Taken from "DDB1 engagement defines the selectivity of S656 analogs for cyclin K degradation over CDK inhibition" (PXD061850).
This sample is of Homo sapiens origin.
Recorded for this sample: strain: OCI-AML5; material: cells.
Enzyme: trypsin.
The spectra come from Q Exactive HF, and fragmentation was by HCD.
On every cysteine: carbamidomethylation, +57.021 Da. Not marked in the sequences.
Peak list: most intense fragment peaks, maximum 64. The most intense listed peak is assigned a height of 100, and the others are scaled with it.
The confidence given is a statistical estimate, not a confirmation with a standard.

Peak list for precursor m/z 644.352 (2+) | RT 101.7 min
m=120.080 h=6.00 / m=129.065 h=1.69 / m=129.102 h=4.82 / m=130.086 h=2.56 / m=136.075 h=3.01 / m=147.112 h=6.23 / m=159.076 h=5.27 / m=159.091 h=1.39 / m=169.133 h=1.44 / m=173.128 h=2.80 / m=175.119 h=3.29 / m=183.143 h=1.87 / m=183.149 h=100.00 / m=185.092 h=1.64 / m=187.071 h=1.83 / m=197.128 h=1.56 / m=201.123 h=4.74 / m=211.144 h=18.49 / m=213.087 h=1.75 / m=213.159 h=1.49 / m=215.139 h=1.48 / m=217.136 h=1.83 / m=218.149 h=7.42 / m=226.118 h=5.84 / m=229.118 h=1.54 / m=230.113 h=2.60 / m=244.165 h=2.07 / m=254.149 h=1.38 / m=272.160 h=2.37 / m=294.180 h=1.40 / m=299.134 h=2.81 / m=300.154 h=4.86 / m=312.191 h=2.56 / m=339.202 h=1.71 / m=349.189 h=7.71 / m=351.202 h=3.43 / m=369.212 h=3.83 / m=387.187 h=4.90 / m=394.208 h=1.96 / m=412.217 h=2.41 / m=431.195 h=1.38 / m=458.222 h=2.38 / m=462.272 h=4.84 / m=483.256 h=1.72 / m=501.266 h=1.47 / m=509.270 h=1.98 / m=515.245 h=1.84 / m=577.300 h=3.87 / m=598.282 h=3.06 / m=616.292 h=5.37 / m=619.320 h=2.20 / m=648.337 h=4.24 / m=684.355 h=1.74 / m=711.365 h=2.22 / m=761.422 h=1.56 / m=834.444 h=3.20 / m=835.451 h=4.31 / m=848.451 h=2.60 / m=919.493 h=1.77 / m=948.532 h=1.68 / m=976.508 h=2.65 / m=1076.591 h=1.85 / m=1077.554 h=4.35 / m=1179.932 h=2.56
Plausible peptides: {"(+26)-AITGASLADIMAK": "highly likely, 85%"}
Modifications: an acetaldehyde adduct on the N-terminus
Matched intensity: 74%
Bond coverage: 11 of 12
Order taken from the database: A1-I2
Marked peaks:
147.112: y1+
218.149: y2+
349.189: y3+
462.272: y4+
577.300: y5+
648.337: y6+
761.422: y7+
848.451: y8+
919.493: y9+
976.508: y10+
1077.554: y11+
211.144: b2+
312.191: b3+
369.212: b4+
129.102: y1-H2O+
130.086: y1-NH3+
201.123: y2-NH3+
294.180: b3-H2O+
351.202: b4-H2O+
509.270: b6-H2O+
183.149: a2+
129.065: int GA
159.076: int TG
187.071: int AD
197.128: int IT-H2O
215.139: int IT
229.118: int DI
230.113: int TGA
254.149: int ITG-H2O
272.160: int ITG
300.154: int LAD
387.187: int SLAD
431.195: int ADIM